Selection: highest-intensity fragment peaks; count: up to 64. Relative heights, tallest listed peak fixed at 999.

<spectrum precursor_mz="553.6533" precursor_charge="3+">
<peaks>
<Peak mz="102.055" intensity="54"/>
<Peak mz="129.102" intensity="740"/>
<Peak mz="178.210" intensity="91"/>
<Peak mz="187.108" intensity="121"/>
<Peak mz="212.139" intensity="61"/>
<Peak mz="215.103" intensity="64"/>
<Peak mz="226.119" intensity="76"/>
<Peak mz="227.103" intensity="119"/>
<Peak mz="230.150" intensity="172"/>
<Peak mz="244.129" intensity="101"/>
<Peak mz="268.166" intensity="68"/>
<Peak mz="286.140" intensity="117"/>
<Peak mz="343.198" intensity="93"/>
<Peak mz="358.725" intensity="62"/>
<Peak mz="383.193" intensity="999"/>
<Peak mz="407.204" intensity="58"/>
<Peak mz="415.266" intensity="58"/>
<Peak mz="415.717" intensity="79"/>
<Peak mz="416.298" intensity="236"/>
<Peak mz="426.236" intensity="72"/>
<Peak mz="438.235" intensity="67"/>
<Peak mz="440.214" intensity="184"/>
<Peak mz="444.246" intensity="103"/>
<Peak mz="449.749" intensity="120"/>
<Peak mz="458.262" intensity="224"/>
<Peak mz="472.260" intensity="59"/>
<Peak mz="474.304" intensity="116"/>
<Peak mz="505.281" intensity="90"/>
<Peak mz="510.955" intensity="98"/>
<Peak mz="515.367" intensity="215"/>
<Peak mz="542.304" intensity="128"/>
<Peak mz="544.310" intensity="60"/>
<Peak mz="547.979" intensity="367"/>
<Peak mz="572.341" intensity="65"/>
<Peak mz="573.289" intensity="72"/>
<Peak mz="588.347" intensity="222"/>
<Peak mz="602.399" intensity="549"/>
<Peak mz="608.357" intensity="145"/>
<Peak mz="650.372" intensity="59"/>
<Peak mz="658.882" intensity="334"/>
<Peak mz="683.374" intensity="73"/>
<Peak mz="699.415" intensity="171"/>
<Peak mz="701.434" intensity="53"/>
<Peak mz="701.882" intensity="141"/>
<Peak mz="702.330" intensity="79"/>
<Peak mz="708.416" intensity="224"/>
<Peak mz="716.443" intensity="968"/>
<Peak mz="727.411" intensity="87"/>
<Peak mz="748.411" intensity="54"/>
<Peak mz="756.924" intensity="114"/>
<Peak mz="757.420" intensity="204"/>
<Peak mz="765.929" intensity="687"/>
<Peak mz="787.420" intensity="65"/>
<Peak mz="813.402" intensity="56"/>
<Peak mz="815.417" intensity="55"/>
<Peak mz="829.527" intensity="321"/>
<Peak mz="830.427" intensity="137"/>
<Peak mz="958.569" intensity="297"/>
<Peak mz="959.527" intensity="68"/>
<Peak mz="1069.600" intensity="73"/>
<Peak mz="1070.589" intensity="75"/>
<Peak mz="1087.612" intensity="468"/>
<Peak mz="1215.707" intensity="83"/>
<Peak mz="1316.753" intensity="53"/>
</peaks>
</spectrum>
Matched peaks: -
Putative peptide: no peptide assigned
Precursor neutral mass: 1657.938 Da

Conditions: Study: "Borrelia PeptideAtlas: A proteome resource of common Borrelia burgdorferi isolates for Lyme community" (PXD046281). Taxonomy: Borreliella burgdorferi. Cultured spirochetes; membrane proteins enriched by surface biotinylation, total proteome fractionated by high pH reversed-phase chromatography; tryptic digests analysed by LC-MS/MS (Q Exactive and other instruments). Sample conditions: run type: fraction series; strain: B31-5A4; extract: total proteome, high pH reversed-phase fractionation; fraction: fraction 7.